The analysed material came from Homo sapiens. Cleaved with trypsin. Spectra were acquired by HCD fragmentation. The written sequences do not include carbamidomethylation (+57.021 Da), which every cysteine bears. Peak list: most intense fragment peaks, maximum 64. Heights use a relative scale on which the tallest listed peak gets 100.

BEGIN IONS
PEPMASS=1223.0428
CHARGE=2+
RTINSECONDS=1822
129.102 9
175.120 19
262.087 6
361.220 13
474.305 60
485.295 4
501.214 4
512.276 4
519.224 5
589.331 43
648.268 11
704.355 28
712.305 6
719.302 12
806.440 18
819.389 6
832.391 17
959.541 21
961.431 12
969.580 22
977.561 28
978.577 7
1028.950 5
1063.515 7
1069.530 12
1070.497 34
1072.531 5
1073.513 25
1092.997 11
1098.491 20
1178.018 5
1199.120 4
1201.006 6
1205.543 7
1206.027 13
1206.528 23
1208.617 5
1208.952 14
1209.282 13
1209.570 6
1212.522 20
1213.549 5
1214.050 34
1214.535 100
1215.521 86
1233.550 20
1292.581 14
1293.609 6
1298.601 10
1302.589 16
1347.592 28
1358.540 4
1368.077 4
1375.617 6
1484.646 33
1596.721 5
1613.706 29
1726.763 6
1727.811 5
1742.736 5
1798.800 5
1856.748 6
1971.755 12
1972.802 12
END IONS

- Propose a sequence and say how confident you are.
  CTKEEAIEHNYGGHDDDLSVR
Confidence: near certain, 99%

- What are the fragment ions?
  175.120 y1, 361.220 y3, 474.305 y4, 589.331 y5, 704.355 y6, 819.389 y7, 1070.497 y10, 1233.550 y11, 1347.592 y12, 1484.646 y13, 1613.706 y14, 1726.763 y15, 262.087 b2, 519.224 b4, 648.268 b5, 719.302 b6, 832.391 b7, 961.431 b8, 1098.491 b9, 1212.522 b10, 1375.617 b11, 1856.748 b16, 1971.755 b17, 501.214 b4-H2O, 1214.050 prec-H2O^2+, 1214.535 prec-NH3^2+

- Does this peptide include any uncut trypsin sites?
  1, C-terminal to K3.

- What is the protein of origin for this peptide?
  Ubiquitin carboxyl-terminal hydrolase 7 (USP7, Q93009), residues 488 to 508.